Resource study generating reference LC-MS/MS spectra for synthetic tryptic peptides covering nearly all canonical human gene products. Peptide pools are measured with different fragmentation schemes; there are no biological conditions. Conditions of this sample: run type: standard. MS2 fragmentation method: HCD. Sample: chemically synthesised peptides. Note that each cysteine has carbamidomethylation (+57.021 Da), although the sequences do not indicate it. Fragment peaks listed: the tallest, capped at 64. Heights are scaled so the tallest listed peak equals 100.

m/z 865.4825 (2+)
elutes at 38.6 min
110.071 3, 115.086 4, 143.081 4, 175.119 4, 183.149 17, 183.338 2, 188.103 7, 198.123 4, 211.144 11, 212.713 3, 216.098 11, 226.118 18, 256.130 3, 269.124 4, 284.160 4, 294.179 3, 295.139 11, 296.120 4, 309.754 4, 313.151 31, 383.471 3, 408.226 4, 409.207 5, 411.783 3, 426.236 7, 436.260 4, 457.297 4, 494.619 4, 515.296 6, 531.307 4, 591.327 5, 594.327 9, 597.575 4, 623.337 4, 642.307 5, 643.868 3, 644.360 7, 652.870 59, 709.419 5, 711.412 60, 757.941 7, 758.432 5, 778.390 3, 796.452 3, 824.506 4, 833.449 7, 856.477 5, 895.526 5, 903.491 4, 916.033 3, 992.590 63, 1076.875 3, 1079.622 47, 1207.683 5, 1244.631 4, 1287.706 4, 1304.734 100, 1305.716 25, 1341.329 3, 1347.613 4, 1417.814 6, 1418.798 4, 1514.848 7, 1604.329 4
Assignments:
175.12 y1 +R
515.30 y5
711.41 y7 +PV
824.51 y8 +I
992.59 y10 +PA
1079.62 y11 +S
1207.68 y12 +Q
1304.73 y13 +P
652.87 y13++
1417.81 y14 +L
709.42 y14++
757.94 y15++ +P
216.10 b2 +NT
313.15 b3 +P
426.24 b4 +L
531.31 y11-H2O++
1287.71 y13-NH3
643.87 y13-H2O++
644.36 y13-NH3++
295.14 b3-H2O
296.12 b3-NH3
408.23 b4-H2O
409.21 b4-NH3
188.10 a2
856.48 precursor-H2O++
183.15 internal PL-CO
198.12 internal PQ-CO
211.14 internal PL
226.12 internal PQ
256.13 internal SPA
284.16 internal PVS
594.33 internal PQSPAI
Peptide call: NTPLPQSPAIPVSGPVR
Conf.: 99%
Mods: none | Formula: C77H128N22O23 | Monoisotopic mass: 1728.9523 Da | Precursor error: -1.1 ppm | Share of listed intensity explained: 78% | Backbone bonds with an ion: 10 of 16